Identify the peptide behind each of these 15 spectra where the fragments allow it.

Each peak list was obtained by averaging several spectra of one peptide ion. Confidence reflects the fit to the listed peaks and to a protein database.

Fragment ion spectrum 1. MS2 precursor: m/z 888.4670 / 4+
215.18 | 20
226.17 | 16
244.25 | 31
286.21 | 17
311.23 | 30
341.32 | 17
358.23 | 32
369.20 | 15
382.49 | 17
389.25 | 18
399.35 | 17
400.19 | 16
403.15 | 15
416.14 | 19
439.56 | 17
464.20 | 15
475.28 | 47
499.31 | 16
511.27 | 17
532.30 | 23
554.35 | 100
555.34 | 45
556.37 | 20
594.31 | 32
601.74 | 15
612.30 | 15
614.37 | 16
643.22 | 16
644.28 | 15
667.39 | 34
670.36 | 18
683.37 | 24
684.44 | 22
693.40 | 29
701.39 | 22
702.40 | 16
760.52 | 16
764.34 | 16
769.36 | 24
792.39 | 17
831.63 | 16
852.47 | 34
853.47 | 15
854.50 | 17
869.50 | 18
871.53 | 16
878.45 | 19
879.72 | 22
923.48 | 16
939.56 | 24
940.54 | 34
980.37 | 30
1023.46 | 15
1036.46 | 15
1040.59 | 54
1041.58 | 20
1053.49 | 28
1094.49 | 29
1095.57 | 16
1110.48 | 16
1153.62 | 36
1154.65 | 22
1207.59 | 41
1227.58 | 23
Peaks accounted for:
  244.25 y2 +PK
  358.23 y3 +N
  554.35 y5 +PV
  667.39 y6 +I
  852.47 y8 +GQ
  939.56 y9 +S
  1040.59 y10 +T
  1153.62 y11 +I
  215.18 b2 +TI
  286.21 b3 +A
  701.39 b7
  869.50 b9 +PA
  940.54 b10 +A
  1053.49 b11 +I
  1110.48 b12 +G
  1207.59 b13 +P
  226.17 y2-H2O
  369.20 b4-H2O
  612.30 b6-H2O
  683.37 b7-H2O
  923.48 b10-NH3
  555.34 y5 M+1
  853.47 y8 M+1
  1154.65 y11 M+1
Candidate peptides:
- TIATENAPAAIGPYVQGVDLGN(+0.98)MIITSGQIPVNPK, 98%

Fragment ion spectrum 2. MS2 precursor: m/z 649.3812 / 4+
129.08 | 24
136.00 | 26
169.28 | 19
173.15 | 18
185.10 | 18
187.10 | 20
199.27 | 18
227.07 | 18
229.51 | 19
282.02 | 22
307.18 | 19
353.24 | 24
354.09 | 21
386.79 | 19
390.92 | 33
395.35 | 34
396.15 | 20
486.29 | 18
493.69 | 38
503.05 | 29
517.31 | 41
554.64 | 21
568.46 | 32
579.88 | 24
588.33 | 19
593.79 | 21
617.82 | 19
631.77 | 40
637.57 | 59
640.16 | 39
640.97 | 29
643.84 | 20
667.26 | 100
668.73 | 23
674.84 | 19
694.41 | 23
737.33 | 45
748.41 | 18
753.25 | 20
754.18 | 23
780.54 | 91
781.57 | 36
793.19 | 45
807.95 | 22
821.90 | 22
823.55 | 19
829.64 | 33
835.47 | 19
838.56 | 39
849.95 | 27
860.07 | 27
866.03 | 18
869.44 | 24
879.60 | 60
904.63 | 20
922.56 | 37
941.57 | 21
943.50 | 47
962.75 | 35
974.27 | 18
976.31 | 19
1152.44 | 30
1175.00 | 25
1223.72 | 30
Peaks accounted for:
  737.33 y6
  922.56 y8 +NA
  568.46 b5
  667.26 b6 +V
  780.54 b7 +I
  390.92 b7++
  879.60 b8 +V
  637.57 b12++
  129.08 a1 or y1-H2O
  136.00 Y immonium
  781.57 b7 M+1
Candidate peptides:
- RNILAVIVPALLVAGTANAAEIYNK, 90%

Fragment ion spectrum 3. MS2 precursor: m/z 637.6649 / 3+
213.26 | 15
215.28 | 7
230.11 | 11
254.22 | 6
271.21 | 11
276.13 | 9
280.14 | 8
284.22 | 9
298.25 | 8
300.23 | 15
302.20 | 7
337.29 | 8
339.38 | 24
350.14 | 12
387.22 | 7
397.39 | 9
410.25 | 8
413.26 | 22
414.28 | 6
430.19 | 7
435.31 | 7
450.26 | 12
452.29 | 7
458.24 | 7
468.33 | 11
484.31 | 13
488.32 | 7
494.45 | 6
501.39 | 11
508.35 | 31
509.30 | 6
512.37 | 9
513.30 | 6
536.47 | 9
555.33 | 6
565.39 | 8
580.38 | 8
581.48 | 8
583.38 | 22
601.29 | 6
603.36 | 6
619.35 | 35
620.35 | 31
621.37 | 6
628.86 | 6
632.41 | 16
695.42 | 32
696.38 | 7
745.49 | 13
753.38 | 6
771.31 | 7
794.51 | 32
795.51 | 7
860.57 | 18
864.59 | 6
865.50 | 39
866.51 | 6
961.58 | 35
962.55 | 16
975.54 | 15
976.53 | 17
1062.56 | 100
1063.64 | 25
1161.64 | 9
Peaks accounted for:
  337.29 y3 +AL(+6.02)K
  452.29 y4 +D
  580.38 y5 +Q
  695.42 y6 +D
  794.51 y7 +V
  865.50 y8 +A
  601.29 b6
  771.31 b8 +VA
  435.31 y4-NH3
  975.54 y9-H2O
  976.53 y9-NH3
  488.32 y9-H2O++
  468.33 b5-H2O
  583.38 b6-H2O
  753.38 b8-H2O
  696.38 y6 M+1
  795.51 y7 M+1
  866.51 y8 M+1
Candidate peptides:
- TSPSIDVAFQAVDQDAL(+6.02)K, 90%

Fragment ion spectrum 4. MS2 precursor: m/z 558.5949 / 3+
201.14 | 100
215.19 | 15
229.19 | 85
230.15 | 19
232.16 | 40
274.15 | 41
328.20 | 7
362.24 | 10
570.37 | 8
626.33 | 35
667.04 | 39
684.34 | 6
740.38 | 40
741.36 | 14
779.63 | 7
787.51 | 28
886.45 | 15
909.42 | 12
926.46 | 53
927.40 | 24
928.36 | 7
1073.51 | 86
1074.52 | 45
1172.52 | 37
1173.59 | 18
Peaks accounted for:
  626.33 y5
  740.38 y6 +N
  926.46 y8 +DA
  1073.51 y9 +F
  1172.52 y10 +V
  667.04 y11++ +C(+57.02)
  229.19 b2 +VE
  909.42 y8-NH3
  779.63 y13-NH3++
  201.14 a2
  741.36 y6 M+1
  927.40 y8 M+1
  1074.52 y9 M+1
  1173.59 y10 M+1
Candidate peptides:
- VELC(+57.02)VFDANGQEHR, 99%

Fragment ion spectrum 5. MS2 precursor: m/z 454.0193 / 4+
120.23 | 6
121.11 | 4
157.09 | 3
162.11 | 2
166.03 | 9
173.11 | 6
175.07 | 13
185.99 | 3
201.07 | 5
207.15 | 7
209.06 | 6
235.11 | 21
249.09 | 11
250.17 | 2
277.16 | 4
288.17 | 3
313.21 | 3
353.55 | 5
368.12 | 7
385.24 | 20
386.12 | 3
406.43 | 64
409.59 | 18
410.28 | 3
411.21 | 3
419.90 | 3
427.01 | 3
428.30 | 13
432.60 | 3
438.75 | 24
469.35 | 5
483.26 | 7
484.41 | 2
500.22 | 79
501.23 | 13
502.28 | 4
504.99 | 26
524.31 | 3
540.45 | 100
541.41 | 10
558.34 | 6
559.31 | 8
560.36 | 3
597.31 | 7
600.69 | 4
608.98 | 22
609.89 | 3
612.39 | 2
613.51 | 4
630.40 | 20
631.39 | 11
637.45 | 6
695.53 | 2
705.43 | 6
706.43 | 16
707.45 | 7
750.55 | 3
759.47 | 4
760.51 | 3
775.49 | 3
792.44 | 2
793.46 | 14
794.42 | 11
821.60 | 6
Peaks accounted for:
  175.07 y1 +R
  288.17 y2 +L
  469.35 y8++
  504.99 y9++ +A
  540.45 y10++ +A
  608.98 y11++ +H
  406.43 y11+++
  500.22 b4
  597.31 b5 +P
  157.09 y1-H2O
  385.24 y3 or b3
  438.75 b8++ or y12+++
  501.23 b4 M+1
Candidate peptides:
- RIDDPHAAVAILRPLR, 99%

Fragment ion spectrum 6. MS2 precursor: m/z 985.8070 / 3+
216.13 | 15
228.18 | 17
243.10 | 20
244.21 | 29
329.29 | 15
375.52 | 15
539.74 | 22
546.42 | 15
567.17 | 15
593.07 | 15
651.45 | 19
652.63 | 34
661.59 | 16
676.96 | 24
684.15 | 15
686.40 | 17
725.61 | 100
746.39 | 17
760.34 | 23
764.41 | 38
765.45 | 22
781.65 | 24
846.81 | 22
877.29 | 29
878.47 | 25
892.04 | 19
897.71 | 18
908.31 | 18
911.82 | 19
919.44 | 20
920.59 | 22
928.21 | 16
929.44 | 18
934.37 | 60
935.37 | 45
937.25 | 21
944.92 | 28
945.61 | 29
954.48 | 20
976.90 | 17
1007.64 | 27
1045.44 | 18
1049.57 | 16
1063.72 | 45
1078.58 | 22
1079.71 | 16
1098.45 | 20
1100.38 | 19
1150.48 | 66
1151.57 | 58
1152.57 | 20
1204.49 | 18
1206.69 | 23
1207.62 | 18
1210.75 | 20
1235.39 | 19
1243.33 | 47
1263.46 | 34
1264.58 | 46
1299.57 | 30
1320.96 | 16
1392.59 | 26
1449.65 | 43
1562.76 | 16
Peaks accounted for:
  877.29 y8
  934.37 y9 +G
  1063.72 y10 +E
  1150.48 y11 +S
  1263.46 y12 +L
  1392.59 y13 +E
  919.44 y25+++
  651.45 b6
  764.41 b7 +L
  1007.64 b9 +NE
  1078.58 b10 +A
  539.74 b10++
  1206.69 b11 +Q
  661.59 b12++ +N(+0.98)
  725.61 b13++ +E
  243.10 y2-NH3
  1045.44 y10-H2O
  746.39 b7-H2O
  765.45 b7 M+1
  935.37 y9 M+1
  1079.71 b10 M+1
  1151.57 y11 M+1
  1207.62 b11 M+1
Candidate peptides:
- SLSLHLLNEAQN(+0.98)ELELSEGSDDNEGIK, 90%
- SLSLHLLNEAQNELELSEGSDDN(+0.98)EGIK, 10%
The doubt is over which residue is modified.

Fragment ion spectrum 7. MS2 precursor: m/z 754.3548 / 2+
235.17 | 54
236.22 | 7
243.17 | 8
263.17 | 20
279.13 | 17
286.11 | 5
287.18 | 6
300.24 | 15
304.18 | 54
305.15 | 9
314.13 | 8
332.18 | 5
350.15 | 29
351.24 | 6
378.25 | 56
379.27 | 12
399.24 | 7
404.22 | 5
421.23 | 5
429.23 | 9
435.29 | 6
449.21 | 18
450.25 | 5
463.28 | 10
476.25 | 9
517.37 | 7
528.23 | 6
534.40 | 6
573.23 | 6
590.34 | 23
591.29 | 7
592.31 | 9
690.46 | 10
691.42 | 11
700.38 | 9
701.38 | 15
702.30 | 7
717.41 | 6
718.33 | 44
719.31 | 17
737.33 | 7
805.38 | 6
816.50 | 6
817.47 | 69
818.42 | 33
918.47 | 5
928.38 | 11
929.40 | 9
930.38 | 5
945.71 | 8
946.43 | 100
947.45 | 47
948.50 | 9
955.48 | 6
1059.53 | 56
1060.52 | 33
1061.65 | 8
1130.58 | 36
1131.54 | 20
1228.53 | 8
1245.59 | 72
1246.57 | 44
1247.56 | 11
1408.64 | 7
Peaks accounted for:
  304.18 y2 +ER
  476.25 y4 +GN(+0.98)
  590.34 y5 +N
  718.33 y6 +Q
  817.47 y7 +V
  946.43 y8 +E
  1059.53 y9 +L
  1130.58 y10 +A
  1245.59 y11 +D
  1408.64 y12 +Y
  263.17 b2 +VY
  378.25 b3 +D
  449.21 b4 +A
  691.42 b6 +LE
  918.47 b8 +VQ
  286.11 y2-H2O
  287.18 y2-NH3
  573.23 y5-NH3
  700.38 y6-H2O
  701.38 y6-NH3
  928.38 y8-H2O
  1228.53 y11-NH3
  235.17 a2
  350.15 a3
  421.23 a4
  534.40 a5
  379.27 b3 M+1
  450.25 b4 M+1
  591.29 y5 M+1
  702.30 y6-NH3 M+1
  719.31 y6 M+1
  818.42 y7 M+1
  947.45 y8 M+1
  1060.52 y9 M+1
  1131.54 y10 M+1
  1246.57 y11 M+1
Candidate peptides:
- VYDALEVQNGN(+0.98)ER, 90%
- VYDALEVQN(+0.98)GNER, 5%
The doubt is over which residue is modified.

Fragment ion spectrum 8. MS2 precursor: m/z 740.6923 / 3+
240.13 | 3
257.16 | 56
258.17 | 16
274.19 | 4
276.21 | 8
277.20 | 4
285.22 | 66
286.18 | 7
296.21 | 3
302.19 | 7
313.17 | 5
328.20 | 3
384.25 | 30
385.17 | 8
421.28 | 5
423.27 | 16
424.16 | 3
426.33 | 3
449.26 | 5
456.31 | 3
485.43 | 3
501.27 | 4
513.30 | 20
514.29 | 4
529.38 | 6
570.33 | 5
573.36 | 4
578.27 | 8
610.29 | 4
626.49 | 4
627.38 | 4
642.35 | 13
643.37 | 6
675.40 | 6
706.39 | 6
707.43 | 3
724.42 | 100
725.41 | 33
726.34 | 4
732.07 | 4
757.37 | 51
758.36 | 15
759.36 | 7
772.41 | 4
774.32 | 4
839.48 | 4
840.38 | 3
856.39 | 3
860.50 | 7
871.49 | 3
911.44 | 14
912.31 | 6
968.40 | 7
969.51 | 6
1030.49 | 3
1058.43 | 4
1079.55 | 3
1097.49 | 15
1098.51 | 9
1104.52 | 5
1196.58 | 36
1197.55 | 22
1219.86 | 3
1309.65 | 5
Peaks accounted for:
  426.33 y3 +L(+6.02)C(+57.02)K
  573.36 y4 +F
  860.50 y7 +TGE
  1104.52 y9 +DE
  968.40 y16++
  285.22 b4
  529.38 b6 +PF
  856.39 b9 +PTE
  485.43 b10++ +L
  257.16 a4
Candidate peptides:
- VGAGPFPTELFDETGEFL(+6.02)C(+57.02)K, 90%

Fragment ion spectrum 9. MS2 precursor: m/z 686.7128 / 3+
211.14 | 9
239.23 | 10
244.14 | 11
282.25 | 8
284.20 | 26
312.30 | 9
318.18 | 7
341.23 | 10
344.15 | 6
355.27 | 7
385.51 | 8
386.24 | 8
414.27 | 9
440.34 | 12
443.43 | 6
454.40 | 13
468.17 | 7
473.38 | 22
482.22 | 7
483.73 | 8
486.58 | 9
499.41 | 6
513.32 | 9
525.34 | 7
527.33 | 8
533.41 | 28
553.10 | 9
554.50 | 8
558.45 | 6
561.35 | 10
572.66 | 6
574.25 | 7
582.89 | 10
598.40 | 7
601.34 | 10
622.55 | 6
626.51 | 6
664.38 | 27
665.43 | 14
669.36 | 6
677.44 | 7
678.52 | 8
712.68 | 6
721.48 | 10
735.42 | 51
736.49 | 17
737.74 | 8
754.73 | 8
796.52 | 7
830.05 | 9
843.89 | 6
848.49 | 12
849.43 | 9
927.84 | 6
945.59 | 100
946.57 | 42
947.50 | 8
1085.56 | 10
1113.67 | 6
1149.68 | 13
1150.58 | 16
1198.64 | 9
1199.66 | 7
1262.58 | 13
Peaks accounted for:
  533.41 y5
  664.38 y6 +M
  735.42 y7 +A
  848.49 y8 +L
  945.59 y9 +P
  473.38 y9++
  1149.68 y11 +GM(+15.99)
  1262.58 y12 +L
  284.20 b3 +VAI
  440.34 b5 +VG
  796.52 b8 +LGW
  483.73 b10++ +LG
  1113.67 b11 +M(+15.99)
  355.27 a4
  665.43 y6 M+1
  736.49 y7 M+1
  946.57 y9 M+1
Candidate peptides:
- VAIVGLGWLGM(+15.99)PLAMSLSAR, 99%

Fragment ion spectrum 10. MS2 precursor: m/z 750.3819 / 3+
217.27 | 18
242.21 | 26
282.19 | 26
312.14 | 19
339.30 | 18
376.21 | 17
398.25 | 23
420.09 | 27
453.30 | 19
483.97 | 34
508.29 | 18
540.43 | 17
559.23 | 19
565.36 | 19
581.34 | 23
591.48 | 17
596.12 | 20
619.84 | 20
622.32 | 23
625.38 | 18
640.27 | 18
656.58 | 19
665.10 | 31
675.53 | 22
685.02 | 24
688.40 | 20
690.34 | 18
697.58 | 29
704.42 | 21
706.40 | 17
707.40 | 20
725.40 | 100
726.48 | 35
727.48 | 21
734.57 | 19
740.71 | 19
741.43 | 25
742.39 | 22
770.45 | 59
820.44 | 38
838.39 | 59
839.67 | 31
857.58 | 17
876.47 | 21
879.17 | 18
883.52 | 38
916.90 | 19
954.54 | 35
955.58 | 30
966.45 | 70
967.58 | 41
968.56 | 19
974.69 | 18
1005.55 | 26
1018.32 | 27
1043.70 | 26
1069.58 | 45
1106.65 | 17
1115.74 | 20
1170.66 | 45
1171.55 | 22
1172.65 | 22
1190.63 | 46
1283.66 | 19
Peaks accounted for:
  508.29 y4
  770.45 y6 +DM(+15.99)
  883.52 y7 +I
  954.54 y8 +A
  1069.58 y9 +D
  1170.66 y10 +T
  1283.66 y11 +L
  706.40 y12++ +Q
  725.40 b8
  838.39 b9 +I
  966.45 b10 +Q
  483.97 b10++
  540.43 b11++ +L
  740.71 b15++
  697.58 y12-H2O++
  707.40 b8-H2O
  820.44 b9-H2O
  453.30 a6
  726.48 b8 M+1
  967.58 b10 M+1
  1171.55 y10 M+1
Candidate peptides:
- TPPGAGDEIQLTDAIDM(+15.99)L(+6.02)IEK, 99%

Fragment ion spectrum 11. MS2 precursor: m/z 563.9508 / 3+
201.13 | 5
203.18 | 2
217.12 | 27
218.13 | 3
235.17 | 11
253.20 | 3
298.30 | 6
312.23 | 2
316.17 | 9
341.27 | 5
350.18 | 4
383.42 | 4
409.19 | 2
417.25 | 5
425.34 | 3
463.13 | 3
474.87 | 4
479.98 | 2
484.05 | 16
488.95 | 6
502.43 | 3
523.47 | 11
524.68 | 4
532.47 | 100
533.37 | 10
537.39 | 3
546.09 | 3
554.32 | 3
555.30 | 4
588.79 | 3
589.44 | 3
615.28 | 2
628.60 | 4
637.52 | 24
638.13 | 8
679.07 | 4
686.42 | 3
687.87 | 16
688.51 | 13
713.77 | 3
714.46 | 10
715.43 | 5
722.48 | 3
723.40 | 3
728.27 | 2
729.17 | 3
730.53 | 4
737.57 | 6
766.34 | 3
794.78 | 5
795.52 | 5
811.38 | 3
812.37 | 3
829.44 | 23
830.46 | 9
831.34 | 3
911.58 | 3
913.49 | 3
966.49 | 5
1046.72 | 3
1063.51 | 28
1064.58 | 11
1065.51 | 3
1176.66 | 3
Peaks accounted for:
  341.27 y3 +PPK
  714.46 y6 +GC(+57.02)R
  829.44 y7 +N(+0.98)
  966.49 y8 +H
  484.05 y8++
  1063.51 y9 +P
  532.47 y9++
  1176.66 y10 +I
  637.52 y11++ +P
  687.87 y12++ +T
  737.57 y13++ +V
  217.12 b2 +TD
  316.17 b3 +V
  417.25 b4 +T
  488.95 b9++
  523.47 y9-H2O++
  715.43 y6 M+1
  830.46 y7 M+1
  1064.58 y9 M+1
Candidate peptides:
- TDVTPIPHN(+0.98)GC(+57.02)RPPK, 99%

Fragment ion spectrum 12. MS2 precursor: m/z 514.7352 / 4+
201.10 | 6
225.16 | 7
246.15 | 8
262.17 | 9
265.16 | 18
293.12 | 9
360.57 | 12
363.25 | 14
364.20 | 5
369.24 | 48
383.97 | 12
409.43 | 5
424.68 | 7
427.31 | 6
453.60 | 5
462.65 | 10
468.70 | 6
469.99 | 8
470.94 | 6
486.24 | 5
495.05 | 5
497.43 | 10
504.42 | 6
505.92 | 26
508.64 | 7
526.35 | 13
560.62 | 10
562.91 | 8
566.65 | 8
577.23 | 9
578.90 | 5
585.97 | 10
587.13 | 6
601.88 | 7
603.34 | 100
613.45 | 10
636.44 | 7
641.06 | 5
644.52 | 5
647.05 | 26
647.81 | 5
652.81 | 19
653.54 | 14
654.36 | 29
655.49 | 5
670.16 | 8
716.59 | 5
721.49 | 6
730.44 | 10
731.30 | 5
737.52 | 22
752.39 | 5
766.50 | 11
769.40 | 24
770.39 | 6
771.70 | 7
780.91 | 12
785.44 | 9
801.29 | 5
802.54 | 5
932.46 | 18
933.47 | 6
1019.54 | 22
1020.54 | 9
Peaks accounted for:
  262.17 y2 +SR
  363.25 y3 +T
  526.35 y4 +Y
  654.36 y6 +GA
  932.46 y8 +YN(+0.98)
  578.90 y10++ +HS
  780.91 y14++
  201.10 b2 +VT
  562.91 b11++
  730.44 y13++ or b14++
  769.40 y7 or b8
  1019.54 y9 or b10-H2O
  655.49 y6 M+1
  933.47 y8 M+1
Candidate peptides:
- VTASHTTAMHSYN(+0.98)GAYTSR, 99%

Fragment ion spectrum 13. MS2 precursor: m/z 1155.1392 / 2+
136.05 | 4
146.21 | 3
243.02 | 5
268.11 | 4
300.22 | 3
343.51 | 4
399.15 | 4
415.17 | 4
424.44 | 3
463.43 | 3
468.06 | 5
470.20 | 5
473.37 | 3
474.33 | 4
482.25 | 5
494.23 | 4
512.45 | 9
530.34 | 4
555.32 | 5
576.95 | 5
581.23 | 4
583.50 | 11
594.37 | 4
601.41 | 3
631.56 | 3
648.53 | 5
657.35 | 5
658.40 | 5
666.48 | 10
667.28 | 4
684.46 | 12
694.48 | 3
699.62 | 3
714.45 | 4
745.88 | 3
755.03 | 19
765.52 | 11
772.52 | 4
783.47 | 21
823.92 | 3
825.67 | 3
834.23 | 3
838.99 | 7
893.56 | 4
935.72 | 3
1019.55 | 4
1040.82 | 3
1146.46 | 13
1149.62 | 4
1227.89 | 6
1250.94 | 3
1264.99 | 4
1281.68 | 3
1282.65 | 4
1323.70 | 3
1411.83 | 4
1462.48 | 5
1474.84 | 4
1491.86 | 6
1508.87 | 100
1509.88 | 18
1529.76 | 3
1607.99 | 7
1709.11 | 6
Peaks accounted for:
  473.37 y4
  657.35 y6 +AL
  772.52 y7 +D
  1227.89 y11
  1411.83 y13 +LA
  1508.87 y14 +P
  755.03 y14++
  1607.99 y15 +V
  1709.11 y16 +T
  300.22 b3 +SVI
  530.34 b5 +ET
  601.41 b6 +A
  825.67 y8-H2O
  1281.68 y12-NH3
  1491.86 y14-NH3
  512.45 b5-H2O
  583.50 b6-H2O
  684.46 b7-H2O
  783.47 b8-H2O
  1146.46 precursor-H2O++
  1509.88 y14 M+1
Candidate peptides:
- SVIETATVPLAQQQADALLNVK, 65%
- SVIETATVPLAQQQAN(+0.98)ALLNVK, 15%
- SVIETATVPLAQQQANALLN(+0.98)VK, 10%

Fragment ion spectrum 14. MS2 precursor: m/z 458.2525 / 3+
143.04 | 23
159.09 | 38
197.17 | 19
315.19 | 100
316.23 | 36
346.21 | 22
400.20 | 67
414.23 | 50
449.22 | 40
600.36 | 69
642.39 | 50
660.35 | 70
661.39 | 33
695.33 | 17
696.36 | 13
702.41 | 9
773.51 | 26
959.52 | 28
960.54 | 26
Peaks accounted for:
  660.35 y6
  773.51 y7 +I
  959.52 y9 +AD
  315.19 b3 +TVN
  414.23 b4 +V
  695.33 b7-H2O
  661.39 y6 M+1
Candidate peptides:
- TVNVADIESVVAR, 90%

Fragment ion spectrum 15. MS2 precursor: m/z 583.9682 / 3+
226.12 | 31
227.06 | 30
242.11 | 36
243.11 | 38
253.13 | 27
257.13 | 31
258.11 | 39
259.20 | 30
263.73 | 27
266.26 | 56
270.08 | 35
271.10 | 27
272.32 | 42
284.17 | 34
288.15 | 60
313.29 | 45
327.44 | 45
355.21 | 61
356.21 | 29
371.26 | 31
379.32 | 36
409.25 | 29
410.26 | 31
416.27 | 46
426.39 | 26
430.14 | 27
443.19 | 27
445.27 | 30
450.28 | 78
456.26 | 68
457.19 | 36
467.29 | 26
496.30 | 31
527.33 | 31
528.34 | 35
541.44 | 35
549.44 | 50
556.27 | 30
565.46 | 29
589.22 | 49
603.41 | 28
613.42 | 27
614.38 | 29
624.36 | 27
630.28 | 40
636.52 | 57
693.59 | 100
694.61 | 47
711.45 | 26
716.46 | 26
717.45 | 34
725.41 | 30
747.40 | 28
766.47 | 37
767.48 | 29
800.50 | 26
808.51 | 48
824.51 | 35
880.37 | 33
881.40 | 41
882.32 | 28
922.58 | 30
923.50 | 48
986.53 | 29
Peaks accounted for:
  266.26 y2 +L(+6.02)K
  379.32 y3 +L
  450.28 y4 +A
  549.44 y5 +V
  636.52 y6 +S
  693.59 y7 +G
  808.51 y8 +D
  922.58 y9 +N
  288.15 b2 +WT
  456.26 b3-H2O
  624.36 b5-H2O
  614.38 a5
  694.61 y7 M+1
Candidate peptides:
- WTWPAGENDGSVALL(+6.02)K, 99%

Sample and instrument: Sampled organism(s): Escherichia coli. The spectra were recorded with HCD fragmentation. Fragment m/z values are accurate only to about 0.5.